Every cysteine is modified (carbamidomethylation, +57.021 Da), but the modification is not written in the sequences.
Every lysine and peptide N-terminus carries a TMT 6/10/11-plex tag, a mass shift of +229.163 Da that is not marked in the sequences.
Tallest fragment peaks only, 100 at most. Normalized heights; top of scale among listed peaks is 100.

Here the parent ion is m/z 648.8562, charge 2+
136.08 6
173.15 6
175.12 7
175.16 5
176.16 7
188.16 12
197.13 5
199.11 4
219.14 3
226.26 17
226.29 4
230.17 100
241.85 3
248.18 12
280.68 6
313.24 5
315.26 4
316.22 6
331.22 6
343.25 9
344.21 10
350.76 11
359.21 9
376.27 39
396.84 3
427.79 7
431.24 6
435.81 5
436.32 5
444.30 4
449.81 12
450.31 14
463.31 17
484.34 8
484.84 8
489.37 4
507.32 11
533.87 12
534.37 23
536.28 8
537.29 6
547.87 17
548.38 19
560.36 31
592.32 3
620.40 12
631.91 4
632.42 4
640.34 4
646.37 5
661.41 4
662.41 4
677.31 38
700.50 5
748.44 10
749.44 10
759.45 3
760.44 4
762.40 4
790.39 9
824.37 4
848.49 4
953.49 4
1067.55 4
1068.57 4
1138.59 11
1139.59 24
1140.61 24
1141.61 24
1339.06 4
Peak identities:
m/z 376.27: y1
m/z 507.32: y2
m/z 620.40: y3
m/z 953.49: y6
m/z 344.21: b1
m/z 431.24: b2
m/z 677.31: b4
m/z 790.39: b5
m/z 359.21: y4-H2O(2+)
m/z 316.22: a1
m/z 762.40: a5
m/z 640.34: precursor-NH3(2+)
m/z 230.17: intact tag
Potential peptides:
1) NSMDIMK - strong, 95%
Mods: only the fixed ones
Elemental formula: C49[13C]8H99N11[15N]2O16S2
Calculated monoisotopic mass: 1295.6983 Da
Explained intensity: 33%
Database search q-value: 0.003
Protein's organism: Homo sapiens
Observed mass: 1295.698 Da
Stretches of unproven order: M3-D4

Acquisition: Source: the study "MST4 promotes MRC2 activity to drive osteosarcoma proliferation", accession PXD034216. The analysed material came from Homo sapiens. Sample details: strain: SaOS-2; material: osteosarcoma cells; tmt mix: MST4 overexpression and empty vector control, three replicates each. Proteins were subjected to digestion with trypsin. Which instrument and fragmentation? Orbitrap Fusion and HCD.